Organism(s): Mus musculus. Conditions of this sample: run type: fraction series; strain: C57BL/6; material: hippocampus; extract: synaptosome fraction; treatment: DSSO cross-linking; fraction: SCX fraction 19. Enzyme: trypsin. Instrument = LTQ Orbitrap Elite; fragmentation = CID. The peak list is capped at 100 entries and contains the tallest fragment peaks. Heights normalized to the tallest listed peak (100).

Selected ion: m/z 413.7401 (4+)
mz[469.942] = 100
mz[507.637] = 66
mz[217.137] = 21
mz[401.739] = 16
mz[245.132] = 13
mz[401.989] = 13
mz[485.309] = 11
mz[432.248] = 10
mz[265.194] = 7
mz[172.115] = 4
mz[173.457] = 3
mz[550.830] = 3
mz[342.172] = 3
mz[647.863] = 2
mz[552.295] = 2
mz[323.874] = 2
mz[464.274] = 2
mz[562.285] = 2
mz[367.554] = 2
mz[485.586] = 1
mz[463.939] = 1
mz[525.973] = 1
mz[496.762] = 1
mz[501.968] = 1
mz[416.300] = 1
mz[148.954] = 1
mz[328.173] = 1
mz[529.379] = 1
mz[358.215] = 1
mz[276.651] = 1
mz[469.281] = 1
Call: MLLGHMPTIELLRK (0.99)
Modifications: none
Calculated monoisotopic mass: 1650.9313 Da
Share of listed intensity explained: 84%
Protein's organism: Mus musculus
Precursor neutral mass: 1650.931 Da
Residues whose order the peaks leave open: G4-H5, P7-E10, L12-K14
Assigned peaks: 469.942 [y12+++], 507.637 [y13+++], 217.137 [a2+], 245.132 [b2+], 485.309 [y8++], 432.248 [y11+++], 265.194 [y4++], 550.830 [y9++], 342.172 [b6++], 647.863 [y11++], 552.295 [b5+], 323.874 [y8+++], 562.285 [b10++], 367.554 [y9+++], 416.300 [y3+], 529.379 [y4+], 358.215 [b3+], 276.651 [b5++]